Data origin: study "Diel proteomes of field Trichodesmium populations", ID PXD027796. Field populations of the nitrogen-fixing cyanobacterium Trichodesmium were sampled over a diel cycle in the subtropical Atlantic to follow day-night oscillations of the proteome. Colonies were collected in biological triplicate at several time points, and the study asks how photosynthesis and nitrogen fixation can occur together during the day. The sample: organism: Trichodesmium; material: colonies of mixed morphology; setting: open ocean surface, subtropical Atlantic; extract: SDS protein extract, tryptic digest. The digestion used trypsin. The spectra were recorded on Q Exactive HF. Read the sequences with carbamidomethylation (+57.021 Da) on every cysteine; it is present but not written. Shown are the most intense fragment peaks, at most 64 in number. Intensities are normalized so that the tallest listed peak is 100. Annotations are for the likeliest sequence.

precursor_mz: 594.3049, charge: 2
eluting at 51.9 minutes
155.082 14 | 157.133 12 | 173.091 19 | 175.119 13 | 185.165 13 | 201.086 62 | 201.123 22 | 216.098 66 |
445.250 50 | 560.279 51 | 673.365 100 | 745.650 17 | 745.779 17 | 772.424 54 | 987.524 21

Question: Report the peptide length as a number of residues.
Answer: Its length is 11 residues.

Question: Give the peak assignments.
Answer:
175.119: y_1 +R
445.250: y_4 +AQA
560.279: y_5 +D
673.365: y_6 +L
772.424: y_7 +V
987.524: y_9 +SQ
201.086: b_2 +AE
173.091: a_2
216.098: SQ internal

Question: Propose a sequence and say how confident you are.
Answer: AESQVLDAQAR
Confidence: almost certain, 99%

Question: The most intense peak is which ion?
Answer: m/z 673.365 = y_6; the last 6 residues (LDAQAR), charge 1+.

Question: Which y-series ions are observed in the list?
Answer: y1, y4, y5, y6, y7 and y9.